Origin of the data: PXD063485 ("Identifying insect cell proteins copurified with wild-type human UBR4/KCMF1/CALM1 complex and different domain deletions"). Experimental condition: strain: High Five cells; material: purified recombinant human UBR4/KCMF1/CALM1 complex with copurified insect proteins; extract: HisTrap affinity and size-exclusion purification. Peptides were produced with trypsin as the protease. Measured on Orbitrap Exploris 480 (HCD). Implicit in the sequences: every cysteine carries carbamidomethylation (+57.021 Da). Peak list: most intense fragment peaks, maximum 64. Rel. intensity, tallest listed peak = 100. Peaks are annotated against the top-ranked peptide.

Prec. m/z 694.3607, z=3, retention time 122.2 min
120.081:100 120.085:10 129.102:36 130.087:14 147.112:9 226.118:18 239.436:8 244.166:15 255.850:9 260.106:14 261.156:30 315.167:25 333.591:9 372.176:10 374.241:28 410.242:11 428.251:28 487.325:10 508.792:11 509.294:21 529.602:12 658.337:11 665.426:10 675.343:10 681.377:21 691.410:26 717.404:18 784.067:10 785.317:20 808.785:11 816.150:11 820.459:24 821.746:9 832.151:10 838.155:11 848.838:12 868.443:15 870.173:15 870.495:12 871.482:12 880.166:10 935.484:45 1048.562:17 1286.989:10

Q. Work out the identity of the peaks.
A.
mz,ion
147.112,y1+
261.156,y2+
374.241,y3+
487.325,y4+
244.166,y4++
691.410,y6+
820.459,y7+
935.484,y8+
1048.562,y9+
315.167,b4+
428.251,b5+
129.102,y1-H2O+
130.087,y1-NH3+
410.242,b5-H2O+
868.443,b9-H2O+
372.176,internal-LEE
120.081,F immonium

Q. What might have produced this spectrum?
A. ISGGLLEESFLDEGFLLNK
Match confidence: 90%

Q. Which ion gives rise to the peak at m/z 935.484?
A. The ion y8+ gives the peak at m/z 935.484; it corresponds to the last 8 residues (DEGFLLNK), charge 1+.

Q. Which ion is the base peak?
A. That's F immonium at m/z 120.081, in other words the immonium ion of phenylalanine.

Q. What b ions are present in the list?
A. b4 and b5.